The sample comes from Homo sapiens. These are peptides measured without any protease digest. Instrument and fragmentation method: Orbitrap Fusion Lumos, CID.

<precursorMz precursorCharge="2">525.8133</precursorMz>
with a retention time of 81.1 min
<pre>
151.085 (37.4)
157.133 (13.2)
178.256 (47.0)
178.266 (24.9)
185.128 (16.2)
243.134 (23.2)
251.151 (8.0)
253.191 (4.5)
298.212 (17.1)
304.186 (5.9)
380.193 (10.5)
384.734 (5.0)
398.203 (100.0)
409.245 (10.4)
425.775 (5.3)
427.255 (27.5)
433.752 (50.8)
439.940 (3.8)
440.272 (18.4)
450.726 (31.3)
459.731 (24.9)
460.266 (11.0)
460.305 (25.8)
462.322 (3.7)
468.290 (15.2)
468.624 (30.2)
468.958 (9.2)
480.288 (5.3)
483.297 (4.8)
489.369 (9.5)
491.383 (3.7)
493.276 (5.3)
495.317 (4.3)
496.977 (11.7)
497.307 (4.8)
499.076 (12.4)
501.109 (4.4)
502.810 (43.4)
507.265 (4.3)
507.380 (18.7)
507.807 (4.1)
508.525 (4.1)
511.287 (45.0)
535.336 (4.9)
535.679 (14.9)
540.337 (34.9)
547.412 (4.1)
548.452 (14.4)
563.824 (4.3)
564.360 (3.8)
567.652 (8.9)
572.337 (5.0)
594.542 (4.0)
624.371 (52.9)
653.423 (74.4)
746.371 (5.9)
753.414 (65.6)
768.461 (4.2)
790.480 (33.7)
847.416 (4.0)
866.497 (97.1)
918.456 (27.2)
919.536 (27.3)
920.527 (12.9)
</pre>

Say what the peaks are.
398.20 y3
511.29 y4
624.37 y5
753.41 y6
866.50 y7
433.75 y7^2
185.13 b2
298.21 b3
427.26 b4
540.34 b5
653.42 b6
790.48 b7
460.27 b8^2
243.13 y2-18
380.19 y3-18
493.28 y4-18
409.25 b4-18
157.13 a2
251.15 internal-LH

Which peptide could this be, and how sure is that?
ALLELLHEL
Certainty: 99%

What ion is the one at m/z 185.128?
m/z 185.128 corresponds to b2, i.e. the first 2 residues (AL), charge 1+.

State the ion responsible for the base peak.
At m/z 398.203 the ion is y3, which denotes the last 3 residues (HEL), charge 1+.

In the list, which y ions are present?
y3, y4, y5, y6 and y7.

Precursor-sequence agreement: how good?
The expected m/z is 525.8133, making the error 0.0 ppm.